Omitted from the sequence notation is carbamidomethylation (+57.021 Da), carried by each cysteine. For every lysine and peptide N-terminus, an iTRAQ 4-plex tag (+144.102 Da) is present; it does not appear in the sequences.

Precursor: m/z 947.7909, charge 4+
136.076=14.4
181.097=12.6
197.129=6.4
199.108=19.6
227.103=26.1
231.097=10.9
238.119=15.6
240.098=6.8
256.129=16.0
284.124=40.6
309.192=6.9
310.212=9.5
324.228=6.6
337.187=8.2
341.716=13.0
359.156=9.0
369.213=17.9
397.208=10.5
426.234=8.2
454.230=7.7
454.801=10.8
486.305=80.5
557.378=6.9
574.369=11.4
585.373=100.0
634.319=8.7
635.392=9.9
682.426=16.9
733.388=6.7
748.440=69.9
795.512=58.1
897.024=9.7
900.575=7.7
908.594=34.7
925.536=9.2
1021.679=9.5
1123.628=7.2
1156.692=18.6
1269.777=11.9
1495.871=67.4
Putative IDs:
  LLDVPILLTEQYPEGLGPTVPELGAQGIRPVSK, strong
Modifications: only the fixed ones | Calculated mass: 3787.1379 Da | Mass error: -0.9 ppm | Matched intensity: 92% | Protein's organism: Mus musculus | Observed mass: 3787.134 Da | Order not shown by the fragments: L1-D3, T9-Y12, P13-L16, P18-V20, P21-E22, G24-Q26, G27-R29, P30-K33
Peaks accounted for: 136.076 immonium Y; 181.097 int. PT-H2O; 197.129 int. VP; 199.108 int. PT; 227.103 int. PE; 231.097 int. TE; 238.119 int. GPT-H2O; 256.129 int. GPT; 284.124 int. PEG; 310.212 int. VPI; 324.228 int. PIL; 359.156 int. TEQ; 369.213 int. LGPT; 397.208 int. PEGL; 454.230 int. PEGLG; 486.305 b3; 557.378 a4; 574.369 y4; 585.373 b4; 635.392 y11²⁺; 682.426 b5; 748.440 y13²⁺; 795.512 b6; 897.024 y16²⁺; 900.575 y7; 908.594 b7; 925.536 y17²⁺; 1021.679 b8; 1123.628 y21²⁺; 1156.692 y10; 1269.777 y11; 1495.871 y13

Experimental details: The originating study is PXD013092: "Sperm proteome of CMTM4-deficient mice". The sample under study is from Mus musculus. Sample details: material: sperm; itraq mix: Cmtm4 knockout and wild type. The enzyme used for digestion was trypsin. Mass spectrometer: Q Exactive.